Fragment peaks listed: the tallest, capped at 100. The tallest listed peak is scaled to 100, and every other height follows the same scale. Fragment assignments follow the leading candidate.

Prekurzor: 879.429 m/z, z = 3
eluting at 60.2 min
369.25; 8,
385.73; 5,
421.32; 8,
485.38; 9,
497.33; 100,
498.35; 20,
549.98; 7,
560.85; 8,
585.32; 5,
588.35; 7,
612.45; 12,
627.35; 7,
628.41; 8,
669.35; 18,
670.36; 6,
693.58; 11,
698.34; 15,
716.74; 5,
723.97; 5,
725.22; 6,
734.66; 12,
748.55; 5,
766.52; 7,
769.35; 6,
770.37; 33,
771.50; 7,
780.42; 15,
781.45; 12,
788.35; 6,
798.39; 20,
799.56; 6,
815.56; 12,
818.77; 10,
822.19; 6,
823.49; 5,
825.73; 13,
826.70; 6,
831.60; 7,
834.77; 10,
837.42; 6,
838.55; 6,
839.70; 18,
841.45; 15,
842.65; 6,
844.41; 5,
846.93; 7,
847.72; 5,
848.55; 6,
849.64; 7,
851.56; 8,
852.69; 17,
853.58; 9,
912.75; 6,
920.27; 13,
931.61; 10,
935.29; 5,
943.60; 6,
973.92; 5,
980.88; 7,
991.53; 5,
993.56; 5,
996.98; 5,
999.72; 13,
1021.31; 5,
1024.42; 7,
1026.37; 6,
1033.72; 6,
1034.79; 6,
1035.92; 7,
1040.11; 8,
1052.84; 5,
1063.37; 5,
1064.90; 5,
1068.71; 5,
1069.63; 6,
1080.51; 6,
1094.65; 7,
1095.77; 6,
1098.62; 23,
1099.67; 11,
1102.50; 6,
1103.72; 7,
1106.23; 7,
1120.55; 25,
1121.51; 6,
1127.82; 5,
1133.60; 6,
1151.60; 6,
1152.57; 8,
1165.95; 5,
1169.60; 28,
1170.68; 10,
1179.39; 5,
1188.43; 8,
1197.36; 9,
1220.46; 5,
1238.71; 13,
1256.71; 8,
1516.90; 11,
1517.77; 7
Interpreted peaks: 497.33 [y4], 612.45 [y5], 669.35 [y6], 385.73 [y7 2+], 841.45 [y8], 485.38 [y9 2+], 1120.55 [y10], 560.85 [y10 2+], 734.66 [y13 2+], 920.27 [y18 2+], 798.39 [b8], 1098.62 [b12], 1169.60 [b13], 1256.71 [b14], 1516.90 [b16], 834.77 [b17 2+], 1197.36 [b24 2+], 823.49 [y8-H2O], 1102.50 [y10-H2O], 1080.51 [b12-H2O], 1151.60 [b13-H2O], 1152.57 [b13-NH3], 693.58 [b15-H2O 2+ or y21-H2O 3+], 780.42 [b8-H2O or y23 3+], 498.35 [y4 isotope], 670.36 [y6 isotope], 799.56 [b8 isotope], 842.65 [y8 isotope], 1099.67 [b12 isotope], 1121.51 [y10 isotope], 1170.68 [b13 isotope], 1517.77 [b16 isotope]
Proposed peptide: TPVDQTGVSGGVASFIC[+47.9847]QATGDPRPK (0.90)
Modified residues: trioxidation on C17; Formula: C110H178N32O41S; Backbone bonds with an ion: 12 of 25; Observed mass: 2635.265 Da; Residues whose order the peaks leave open: T1-V8, S9-V12, F15-I16, P23-R24, P25-K26

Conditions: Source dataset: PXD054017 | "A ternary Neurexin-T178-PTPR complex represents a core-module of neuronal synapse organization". Organisms in this study: Mus musculus and Rattus norvegicus. Peptides were produced with trypsin as the protease. MS2 resolution: low (0.5 m/z tolerance).